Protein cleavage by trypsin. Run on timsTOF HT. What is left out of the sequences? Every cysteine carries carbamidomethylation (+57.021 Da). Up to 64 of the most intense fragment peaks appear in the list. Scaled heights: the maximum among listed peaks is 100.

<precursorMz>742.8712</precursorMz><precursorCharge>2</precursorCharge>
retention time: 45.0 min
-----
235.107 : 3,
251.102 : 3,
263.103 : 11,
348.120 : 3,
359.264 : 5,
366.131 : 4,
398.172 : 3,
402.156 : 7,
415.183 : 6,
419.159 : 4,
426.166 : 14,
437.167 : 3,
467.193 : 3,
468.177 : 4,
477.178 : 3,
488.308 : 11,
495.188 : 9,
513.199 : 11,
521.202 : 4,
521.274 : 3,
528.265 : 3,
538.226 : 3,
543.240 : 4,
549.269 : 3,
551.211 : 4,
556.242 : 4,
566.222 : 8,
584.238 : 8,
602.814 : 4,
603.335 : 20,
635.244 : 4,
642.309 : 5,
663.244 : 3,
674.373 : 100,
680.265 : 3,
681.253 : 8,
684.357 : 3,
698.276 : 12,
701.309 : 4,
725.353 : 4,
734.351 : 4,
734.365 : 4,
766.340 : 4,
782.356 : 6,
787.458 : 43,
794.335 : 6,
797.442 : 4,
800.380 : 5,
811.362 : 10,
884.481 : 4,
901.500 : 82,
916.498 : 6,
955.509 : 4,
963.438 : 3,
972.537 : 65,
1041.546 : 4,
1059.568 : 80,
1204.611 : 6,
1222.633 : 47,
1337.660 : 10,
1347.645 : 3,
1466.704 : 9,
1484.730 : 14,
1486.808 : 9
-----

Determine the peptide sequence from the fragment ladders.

A neutral mass of 1483.728 Da follows from the precursor at m/z 742.8712 with charge 2+.

y series (read from the C-terminus; start 19.018, water plus a proton):
y(n) 359.264: +340.246 = a gap, left open
y(n) 488.308: +129.044 = E
y(n) 603.335: +115.027 = D
y(n) 674.373: +71.038 = A
y(n) 787.458: +113.085 = L/I
y(n) 901.500: +114.042 = N
y(n) 972.537: +71.037 = A
y(n) 1059.568: +87.031 = S
y(n) 1222.633: +163.065 = Y
y(n) 1337.660: +115.027 = D
Step from the final y ion to the whole peptide (MH+): 147.08 = F

With a proton (1.007) as the starting point, the b ladder from the N-terminus reads:
b2 263.103: +262.096 = perhaps D + F, or M + M (order unknown)
b3 426.166: +163.063 = Y
b4 513.199: +87.033 = S
b5 584.238: +71.039 = A
b6 698.276: +114.038 = N
b7 811.362: +113.086 = L/I

Putting the steps together: FDYSANLADE{340.246}. This is not a full sequence. Each L may be isoleucine.

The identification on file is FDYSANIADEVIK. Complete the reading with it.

340.246 = VIK (calculated 340.247)
The whole peptide comes to 1483.719 Da, against 1483.728 measured.

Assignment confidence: high, 99%
Annotation: y6 (674.373), y8 (901.500), y10 (1059.568), y9 (972.537), y11 (1222.633), y7 (787.458), y5 (603.335), prec (1484.730), b3 (426.166), b6 (698.276), b2 (263.103), b4 (513.199), y4 (488.308), y12 (1337.660), b7 (811.362), b4-H2O (495.188), b6-NH3 (681.253), b5 (584.238), b5-H2O (566.222), y11-H2O (1204.611), b7-NH3 (794.335), internal-ADEV (415.183), y3 (359.264), a5 (556.242), y11-H2O++ (602.814), y8-NH3 (884.481), y9-NH3 (955.509), internal-DYS (366.131), prec-NH3++ (734.351), a2 (235.107), a3 (398.172), internal-YS (251.102), internal-DYS-H2O (348.120), b6-H2O (680.265), internal-DYSA (437.167)